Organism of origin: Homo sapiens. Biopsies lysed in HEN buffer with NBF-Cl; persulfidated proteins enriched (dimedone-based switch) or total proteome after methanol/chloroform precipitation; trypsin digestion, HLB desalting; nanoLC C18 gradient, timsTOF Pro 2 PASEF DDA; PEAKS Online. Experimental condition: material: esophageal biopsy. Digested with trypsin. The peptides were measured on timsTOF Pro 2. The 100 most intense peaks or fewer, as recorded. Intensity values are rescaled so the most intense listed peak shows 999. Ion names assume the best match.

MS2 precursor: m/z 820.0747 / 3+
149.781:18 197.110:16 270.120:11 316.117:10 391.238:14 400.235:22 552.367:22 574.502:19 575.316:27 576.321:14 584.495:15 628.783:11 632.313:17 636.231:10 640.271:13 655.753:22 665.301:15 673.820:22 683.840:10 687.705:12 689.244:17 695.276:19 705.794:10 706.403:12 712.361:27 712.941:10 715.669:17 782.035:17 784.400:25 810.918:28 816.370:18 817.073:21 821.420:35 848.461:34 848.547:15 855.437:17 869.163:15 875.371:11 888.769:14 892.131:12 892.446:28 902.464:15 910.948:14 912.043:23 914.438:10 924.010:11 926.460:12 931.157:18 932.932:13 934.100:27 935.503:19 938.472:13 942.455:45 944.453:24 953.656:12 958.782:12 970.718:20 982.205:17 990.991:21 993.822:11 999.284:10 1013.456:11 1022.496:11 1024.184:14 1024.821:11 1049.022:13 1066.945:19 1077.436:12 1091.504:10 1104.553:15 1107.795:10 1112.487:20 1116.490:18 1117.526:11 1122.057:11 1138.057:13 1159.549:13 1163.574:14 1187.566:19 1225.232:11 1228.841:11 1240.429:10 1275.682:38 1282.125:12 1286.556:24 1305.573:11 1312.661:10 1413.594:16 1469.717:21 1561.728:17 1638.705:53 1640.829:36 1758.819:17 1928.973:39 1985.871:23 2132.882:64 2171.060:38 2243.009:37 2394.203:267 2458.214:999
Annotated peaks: 400.235 = y3; 575.316 = b5; 576.321 = b5 isotope; 712.361 = y12++; 848.461 = y7; 910.948 = b16++; 935.503 = y8; 942.455 = y16++; 2458.214 = precursor
Sequences that fit:
1. KGLEFPM[+15.9949]TDLDM[+15.9949]LSPIHTPQR (probable, 90%)
Error: -0.4 ppm
Share of listed intensity explained: 39%
Bonds covered: 6 of 20
Protein match: Target of Myb1 membrane trafficking protein (TOM1, O60784)
Position in protein: 147-167
Residues whose order the peaks leave open: K1-F5, P6-D9, L10-L13, P15-I16, H17-T18, P19-R21